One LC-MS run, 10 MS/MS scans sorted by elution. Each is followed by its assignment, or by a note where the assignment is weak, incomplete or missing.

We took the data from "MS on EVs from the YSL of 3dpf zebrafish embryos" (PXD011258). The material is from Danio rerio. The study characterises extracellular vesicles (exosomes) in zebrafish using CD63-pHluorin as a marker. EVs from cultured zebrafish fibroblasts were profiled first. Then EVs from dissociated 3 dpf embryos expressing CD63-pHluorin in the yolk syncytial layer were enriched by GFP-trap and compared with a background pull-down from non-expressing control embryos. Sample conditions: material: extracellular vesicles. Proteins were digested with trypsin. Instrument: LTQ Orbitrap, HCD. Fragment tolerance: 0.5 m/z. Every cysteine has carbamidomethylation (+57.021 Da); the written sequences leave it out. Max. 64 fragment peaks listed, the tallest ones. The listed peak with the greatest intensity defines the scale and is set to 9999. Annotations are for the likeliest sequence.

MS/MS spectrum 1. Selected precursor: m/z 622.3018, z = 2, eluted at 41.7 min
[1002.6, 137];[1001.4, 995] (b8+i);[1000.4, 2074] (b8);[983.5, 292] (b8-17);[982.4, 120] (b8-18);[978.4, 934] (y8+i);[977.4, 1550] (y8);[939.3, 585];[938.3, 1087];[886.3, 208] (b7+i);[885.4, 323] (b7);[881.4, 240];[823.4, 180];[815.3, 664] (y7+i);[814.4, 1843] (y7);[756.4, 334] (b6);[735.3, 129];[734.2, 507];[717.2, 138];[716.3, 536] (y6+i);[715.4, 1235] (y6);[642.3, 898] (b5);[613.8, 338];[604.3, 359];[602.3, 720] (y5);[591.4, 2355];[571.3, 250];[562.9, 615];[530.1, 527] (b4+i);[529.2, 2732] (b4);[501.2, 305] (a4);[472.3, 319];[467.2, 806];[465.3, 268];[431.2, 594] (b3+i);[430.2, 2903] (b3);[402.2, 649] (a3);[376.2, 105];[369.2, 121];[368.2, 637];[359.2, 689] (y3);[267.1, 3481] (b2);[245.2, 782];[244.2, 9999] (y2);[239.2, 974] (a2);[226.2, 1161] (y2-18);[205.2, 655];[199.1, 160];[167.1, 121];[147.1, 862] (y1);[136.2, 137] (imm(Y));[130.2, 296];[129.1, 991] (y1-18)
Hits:
* (fo)-THYVINEDPK - 45%
* T(fo)HYVINEDPK - 40%

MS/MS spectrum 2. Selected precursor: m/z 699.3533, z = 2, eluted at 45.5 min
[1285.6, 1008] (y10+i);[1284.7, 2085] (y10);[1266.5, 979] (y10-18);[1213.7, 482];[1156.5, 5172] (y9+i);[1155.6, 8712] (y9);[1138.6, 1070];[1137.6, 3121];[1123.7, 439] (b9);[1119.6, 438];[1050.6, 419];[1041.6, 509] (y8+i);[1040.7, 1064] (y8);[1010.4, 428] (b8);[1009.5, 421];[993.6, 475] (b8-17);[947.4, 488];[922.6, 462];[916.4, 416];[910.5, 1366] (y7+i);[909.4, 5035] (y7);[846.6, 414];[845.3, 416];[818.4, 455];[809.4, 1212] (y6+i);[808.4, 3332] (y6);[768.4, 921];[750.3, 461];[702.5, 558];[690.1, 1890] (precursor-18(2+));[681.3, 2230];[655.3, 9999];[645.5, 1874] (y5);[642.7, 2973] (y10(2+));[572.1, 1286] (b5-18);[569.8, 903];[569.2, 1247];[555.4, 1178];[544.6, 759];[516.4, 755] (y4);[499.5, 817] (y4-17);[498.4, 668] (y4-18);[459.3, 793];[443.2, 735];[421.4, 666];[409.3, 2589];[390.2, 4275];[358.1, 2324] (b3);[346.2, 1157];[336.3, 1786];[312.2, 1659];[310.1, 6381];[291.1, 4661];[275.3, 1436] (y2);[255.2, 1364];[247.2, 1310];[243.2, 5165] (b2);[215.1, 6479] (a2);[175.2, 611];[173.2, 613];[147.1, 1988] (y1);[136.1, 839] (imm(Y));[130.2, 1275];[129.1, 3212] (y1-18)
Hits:
* LES(fo)MTYEQLKK - 85%
Elemental formula: C61H100N14O21S
Theoretical neutral mass: 1396.6908 Da
Error: +0.9 ppm
Matched intensity: 53%
Residues whose order the peaks leave open: none

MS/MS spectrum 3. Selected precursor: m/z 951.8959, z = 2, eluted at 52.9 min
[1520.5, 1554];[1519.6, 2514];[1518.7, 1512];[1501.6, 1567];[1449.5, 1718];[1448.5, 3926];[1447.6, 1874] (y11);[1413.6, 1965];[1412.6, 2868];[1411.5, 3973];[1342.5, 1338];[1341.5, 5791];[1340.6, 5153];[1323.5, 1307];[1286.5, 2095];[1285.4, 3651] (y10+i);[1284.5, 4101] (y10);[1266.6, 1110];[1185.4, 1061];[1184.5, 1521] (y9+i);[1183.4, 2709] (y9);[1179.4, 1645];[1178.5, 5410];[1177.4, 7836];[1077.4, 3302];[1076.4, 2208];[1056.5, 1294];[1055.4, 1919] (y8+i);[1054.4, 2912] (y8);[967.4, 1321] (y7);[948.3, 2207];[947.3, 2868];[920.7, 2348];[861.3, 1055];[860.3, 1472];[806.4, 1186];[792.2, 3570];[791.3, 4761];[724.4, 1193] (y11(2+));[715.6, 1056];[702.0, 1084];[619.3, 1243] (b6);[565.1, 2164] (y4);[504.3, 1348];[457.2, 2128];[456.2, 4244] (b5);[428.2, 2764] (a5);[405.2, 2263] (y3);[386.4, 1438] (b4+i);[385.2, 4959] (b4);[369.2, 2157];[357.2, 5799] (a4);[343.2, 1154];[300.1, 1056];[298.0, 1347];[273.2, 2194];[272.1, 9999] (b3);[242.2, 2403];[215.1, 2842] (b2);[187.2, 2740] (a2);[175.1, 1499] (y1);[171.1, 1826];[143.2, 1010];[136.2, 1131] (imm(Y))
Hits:
* DVGLAYTESCP(ox)ECTER - 65%

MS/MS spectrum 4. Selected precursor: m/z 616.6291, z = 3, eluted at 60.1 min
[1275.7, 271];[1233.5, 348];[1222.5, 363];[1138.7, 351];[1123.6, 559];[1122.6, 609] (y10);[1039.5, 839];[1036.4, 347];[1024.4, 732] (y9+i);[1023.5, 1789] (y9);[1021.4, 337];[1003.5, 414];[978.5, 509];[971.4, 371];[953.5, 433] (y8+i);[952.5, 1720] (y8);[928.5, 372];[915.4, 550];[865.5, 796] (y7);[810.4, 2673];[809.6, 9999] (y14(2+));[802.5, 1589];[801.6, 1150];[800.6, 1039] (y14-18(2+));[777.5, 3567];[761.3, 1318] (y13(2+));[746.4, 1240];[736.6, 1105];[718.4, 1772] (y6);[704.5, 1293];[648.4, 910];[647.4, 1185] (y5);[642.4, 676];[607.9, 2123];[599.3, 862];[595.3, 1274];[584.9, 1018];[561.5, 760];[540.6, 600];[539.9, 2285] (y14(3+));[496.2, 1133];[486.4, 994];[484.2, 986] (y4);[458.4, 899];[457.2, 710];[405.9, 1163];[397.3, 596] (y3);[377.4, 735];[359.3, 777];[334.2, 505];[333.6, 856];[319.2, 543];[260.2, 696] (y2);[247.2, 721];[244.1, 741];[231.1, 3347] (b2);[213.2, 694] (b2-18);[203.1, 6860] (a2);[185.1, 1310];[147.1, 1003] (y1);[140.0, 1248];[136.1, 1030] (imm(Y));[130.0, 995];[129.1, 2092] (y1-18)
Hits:
* TEPNM(ox)HVASFAYSHIK - 60%
* TEP(ox)NMHVASFAYSHIK - 5%

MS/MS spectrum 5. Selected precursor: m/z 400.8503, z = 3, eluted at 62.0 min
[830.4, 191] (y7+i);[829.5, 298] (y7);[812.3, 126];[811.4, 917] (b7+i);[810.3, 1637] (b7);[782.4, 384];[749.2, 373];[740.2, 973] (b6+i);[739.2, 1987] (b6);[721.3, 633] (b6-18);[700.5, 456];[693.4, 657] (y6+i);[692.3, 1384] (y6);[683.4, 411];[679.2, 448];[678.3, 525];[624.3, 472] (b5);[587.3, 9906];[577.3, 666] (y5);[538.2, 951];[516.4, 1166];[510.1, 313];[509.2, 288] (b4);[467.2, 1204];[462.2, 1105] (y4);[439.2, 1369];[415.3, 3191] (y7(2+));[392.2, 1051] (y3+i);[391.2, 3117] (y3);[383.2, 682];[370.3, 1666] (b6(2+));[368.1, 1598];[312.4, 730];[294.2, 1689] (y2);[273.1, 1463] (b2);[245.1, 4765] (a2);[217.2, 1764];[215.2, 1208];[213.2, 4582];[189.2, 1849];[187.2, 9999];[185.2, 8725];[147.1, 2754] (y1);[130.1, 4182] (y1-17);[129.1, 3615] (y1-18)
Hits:
* (+26)-DMVHDDAPFK - 85%
Theoretical neutral mass: 1199.5281 Da
Error: +0.8 ppm
Matched intensity: 44%
Residues whose order the peaks leave open: D1-M2

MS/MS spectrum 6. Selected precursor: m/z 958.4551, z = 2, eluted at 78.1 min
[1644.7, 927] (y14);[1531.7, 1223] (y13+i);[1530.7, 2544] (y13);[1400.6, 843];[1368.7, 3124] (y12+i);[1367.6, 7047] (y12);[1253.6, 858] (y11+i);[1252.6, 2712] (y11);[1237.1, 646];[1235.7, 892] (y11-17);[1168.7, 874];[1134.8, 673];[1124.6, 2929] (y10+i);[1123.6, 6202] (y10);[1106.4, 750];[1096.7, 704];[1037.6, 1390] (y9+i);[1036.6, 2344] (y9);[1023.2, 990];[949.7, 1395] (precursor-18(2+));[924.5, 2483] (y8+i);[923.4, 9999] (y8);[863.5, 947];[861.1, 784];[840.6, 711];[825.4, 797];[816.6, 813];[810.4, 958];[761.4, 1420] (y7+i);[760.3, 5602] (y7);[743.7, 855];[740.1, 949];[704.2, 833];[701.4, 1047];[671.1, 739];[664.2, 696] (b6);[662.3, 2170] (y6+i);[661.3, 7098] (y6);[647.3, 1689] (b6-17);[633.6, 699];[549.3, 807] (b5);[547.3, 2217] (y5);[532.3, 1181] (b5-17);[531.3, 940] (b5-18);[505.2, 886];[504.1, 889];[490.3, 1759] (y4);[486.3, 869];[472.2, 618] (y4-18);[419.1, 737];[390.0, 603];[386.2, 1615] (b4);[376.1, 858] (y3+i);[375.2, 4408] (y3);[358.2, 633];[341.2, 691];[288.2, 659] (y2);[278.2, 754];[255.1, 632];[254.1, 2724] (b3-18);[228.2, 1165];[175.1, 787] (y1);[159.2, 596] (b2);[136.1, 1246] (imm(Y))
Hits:
* GTLNYDESLYVNGN(deam)SLR - 98%
Elemental formula: C82H126N22O31
Theoretical neutral mass: 1914.8959 Da
Error: -0.2 ppm
Matched intensity: 78%
Source protein: Apolipoprotein Bb, tandem duplicate 1 isoform X1 (apobb.1, A0A8M2B7H0)
Residues whose order the peaks leave open: G1-T2

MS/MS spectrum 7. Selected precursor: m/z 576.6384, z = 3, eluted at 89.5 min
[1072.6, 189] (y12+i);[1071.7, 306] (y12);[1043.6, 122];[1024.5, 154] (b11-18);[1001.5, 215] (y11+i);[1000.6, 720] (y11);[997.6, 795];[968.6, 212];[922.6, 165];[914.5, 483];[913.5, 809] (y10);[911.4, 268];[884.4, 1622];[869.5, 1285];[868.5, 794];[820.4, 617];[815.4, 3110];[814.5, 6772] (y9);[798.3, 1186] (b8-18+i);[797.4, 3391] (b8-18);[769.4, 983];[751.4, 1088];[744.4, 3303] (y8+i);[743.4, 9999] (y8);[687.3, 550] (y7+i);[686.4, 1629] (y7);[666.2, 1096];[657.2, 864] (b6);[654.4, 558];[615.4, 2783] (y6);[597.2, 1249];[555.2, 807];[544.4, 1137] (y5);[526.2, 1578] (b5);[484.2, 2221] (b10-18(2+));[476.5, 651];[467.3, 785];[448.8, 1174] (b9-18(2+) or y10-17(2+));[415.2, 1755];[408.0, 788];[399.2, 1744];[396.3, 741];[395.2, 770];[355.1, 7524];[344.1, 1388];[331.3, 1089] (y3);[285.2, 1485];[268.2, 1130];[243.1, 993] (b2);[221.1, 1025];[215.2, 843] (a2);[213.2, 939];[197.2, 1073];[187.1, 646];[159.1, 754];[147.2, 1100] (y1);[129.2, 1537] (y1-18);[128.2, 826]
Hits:
* IT(fo)APDMASVAGAANVAIK - 20%
* (fo)-ITAPDMASVAGAANVAIK - 10%
* ITAPDMAS(fo)VAGAANVAIK - 5%

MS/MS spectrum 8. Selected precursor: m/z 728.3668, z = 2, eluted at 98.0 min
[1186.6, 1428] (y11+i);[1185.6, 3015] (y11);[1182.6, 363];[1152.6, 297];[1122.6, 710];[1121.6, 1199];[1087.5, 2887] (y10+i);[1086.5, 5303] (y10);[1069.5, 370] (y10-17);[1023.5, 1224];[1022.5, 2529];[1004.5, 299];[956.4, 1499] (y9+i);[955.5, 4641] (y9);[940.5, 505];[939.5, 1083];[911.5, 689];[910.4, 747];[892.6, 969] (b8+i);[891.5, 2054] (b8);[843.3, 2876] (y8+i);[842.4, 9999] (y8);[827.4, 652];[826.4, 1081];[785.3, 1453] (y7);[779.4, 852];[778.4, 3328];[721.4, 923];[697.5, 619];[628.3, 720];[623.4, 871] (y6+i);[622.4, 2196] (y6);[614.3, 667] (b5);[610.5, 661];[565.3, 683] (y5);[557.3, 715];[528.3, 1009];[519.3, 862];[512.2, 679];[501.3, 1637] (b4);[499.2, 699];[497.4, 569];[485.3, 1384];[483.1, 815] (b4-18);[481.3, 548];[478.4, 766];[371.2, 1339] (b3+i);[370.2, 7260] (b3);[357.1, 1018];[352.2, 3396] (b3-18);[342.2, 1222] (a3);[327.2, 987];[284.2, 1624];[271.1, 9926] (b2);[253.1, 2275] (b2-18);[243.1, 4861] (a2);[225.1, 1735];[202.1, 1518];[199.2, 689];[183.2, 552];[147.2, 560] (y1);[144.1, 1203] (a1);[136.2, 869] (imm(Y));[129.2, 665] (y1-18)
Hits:
* (ac)-EVVMLGYGSM(ox)IAK - 60%

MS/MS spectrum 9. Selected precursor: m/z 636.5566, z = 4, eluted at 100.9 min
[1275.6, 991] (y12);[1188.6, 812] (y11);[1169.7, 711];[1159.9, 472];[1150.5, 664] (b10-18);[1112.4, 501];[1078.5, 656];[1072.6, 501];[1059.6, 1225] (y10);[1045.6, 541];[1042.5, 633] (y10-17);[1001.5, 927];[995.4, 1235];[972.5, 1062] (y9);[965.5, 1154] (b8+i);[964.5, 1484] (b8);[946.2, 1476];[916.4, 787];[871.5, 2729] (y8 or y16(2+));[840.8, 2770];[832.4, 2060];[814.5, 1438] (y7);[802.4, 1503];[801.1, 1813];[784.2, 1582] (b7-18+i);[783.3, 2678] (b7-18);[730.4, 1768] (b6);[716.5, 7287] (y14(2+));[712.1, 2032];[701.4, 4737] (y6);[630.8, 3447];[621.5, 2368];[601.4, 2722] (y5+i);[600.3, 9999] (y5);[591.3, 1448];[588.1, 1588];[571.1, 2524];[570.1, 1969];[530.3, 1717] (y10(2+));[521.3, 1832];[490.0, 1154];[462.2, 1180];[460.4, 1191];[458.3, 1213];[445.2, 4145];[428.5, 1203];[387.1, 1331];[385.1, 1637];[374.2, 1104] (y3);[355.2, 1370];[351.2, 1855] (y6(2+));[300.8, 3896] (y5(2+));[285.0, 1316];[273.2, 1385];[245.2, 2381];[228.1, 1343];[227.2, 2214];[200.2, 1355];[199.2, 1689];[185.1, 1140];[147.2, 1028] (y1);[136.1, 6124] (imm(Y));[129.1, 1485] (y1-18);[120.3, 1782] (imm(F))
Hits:
* ETPECLAYFGVSESTGLTPEQVK selected as M+1 - 99%
Elemental formula: C111H172N26O40S
Theoretical neutral mass: 2541.1945 Da
Matched intensity: 51%
Source protein: Calcium-transporting ATPase (atp2a1, Q642Z0)
Residues whose order the peaks leave open: E1-L6, A7-Y8, G10-V11, T15-G16, P19-E20, Q21-V22

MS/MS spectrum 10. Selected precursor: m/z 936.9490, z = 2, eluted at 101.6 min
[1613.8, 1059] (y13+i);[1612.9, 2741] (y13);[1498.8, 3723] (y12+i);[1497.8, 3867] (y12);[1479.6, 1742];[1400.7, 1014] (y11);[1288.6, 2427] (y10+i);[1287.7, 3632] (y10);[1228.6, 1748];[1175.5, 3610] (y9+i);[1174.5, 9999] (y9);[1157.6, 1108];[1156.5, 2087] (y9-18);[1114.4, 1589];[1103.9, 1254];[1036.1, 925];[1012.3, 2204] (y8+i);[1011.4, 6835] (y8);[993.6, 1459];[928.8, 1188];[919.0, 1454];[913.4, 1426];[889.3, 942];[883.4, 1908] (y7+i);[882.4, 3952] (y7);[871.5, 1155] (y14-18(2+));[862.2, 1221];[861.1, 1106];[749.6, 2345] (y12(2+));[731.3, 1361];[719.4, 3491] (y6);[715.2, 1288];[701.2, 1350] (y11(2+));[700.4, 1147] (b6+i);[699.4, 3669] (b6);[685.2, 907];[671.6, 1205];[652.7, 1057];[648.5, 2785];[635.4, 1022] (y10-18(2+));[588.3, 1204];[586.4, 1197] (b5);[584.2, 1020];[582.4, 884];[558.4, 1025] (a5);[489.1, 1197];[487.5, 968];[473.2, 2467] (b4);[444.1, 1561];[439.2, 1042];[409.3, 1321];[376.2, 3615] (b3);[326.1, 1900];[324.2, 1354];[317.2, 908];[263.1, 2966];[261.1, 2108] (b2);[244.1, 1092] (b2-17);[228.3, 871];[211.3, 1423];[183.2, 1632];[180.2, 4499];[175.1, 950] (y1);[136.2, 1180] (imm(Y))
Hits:
* LM(ox)DPLLYEYAGTW(diox)PR - 85%
Elemental formula: C86H125N19O26S
Theoretical neutral mass: 1871.8764 Da
Error: +3.8 ppm
Matched intensity: 60%
Source protein: Vitellogenin 5 precursor (vtg5, A0A8M1N6R0)
Residues whose order the peaks leave open: L1-M2, A10-P14